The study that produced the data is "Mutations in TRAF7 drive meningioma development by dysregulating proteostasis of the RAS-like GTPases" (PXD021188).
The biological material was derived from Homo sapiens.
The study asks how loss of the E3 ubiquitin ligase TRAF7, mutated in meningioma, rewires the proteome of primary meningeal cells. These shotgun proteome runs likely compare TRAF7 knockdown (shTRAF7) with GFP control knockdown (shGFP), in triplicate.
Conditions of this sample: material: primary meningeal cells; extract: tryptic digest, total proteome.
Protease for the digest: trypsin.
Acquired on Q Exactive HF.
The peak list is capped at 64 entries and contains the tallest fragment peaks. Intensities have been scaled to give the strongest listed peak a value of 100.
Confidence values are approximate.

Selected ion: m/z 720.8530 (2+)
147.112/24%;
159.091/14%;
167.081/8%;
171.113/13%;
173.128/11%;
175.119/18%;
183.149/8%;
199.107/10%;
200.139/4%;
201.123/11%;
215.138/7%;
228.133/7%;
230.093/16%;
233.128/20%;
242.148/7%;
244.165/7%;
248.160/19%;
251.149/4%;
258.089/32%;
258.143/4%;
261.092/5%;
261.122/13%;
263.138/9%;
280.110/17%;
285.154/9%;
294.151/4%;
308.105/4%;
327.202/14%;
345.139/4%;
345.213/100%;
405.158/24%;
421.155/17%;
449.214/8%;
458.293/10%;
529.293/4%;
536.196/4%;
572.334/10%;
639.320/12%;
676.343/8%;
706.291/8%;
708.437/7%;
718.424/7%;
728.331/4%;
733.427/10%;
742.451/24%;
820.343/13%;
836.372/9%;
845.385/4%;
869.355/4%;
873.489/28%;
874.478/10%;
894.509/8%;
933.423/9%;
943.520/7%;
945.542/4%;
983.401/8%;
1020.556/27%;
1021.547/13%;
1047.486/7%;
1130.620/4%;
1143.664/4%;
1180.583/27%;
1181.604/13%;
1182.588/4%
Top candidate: YPC[+57.0215]FMGINIPTK
Match probability: 0.99
Mods: carbamidomethylation on C3
Theoretical neutral mass: 1439.6941 Da
Mass error: -1.9 ppm
Backbone bonds with an ion: 10 of 11
Residues whose order the peaks leave open: G6-I7
Fragment ions:
y1: 147.11
internal GI: 171.11
internal PT: 199.11
internal IN-28: 200.14
internal IN: 228.13
internal PC[+57.0215]-28: 230.09
a2: 233.13
y2: 248.16
internal PC[+57.0215]: 258.09
b2: 261.12
internal C[+57.0215]F-28: 280.11
internal GIN: 285.15
internal C[+57.0215]F: 308.11
y3-18: 327.20
y3: 345.21
internal PC[+57.0215]F: 405.16
b3: 421.16
y4: 458.29
internal PC[+57.0215]FM: 536.20
y5: 572.33
y11(2+): 639.32
y7: 742.45
b7: 869.36
y8: 873.49
b8: 983.40
y9: 1020.56
y10: 1180.58